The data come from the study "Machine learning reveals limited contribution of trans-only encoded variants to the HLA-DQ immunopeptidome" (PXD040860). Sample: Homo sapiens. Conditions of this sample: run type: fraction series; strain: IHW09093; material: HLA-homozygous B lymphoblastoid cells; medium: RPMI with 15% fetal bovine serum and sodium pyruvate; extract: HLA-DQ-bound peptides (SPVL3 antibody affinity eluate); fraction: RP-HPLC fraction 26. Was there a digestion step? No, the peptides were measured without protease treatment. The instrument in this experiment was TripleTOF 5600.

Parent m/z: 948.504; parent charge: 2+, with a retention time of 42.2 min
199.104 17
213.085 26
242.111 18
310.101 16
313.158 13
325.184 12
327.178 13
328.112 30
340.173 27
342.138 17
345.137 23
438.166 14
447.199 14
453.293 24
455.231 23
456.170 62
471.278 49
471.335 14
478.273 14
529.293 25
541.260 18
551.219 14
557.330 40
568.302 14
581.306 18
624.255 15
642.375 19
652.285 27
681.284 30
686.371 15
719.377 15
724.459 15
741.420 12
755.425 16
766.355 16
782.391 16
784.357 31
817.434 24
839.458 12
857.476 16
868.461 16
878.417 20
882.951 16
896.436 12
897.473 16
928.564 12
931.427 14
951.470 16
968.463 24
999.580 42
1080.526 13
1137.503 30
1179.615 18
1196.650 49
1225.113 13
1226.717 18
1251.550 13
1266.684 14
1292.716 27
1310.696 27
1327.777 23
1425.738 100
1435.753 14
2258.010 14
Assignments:
* 1425.738 = b13
* 456.170 = b4
* 471.278 = y4
* 999.580 = y9
* 784.357 = b7
* 328.112 = b3
* 1310.696 = b12
* 652.285 = b6-H2O
* 213.085 = b2
* 968.463 = b9
* 1226.717 = y11
* 1179.615 = b11-H2O
* 310.101 = b3-H2O
* 882.951 = b16++
* 568.302 = y5-H2O
* 438.166 = b4-H2O
Interpretation: DPDQITNIAKTIDPELL
Certainty: 0.99
Modified residues: none; Calculated monoisotopic mass: 1894.9888 Da; Share of listed intensity explained: 37%; Cleavages seen: 10 of 16; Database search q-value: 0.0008; Source protein: N-acetylglucosamine-6-sulfatase (GNS, P15586); Protein's organism: Homo sapiens; Measured neutral mass: 1894.993 Da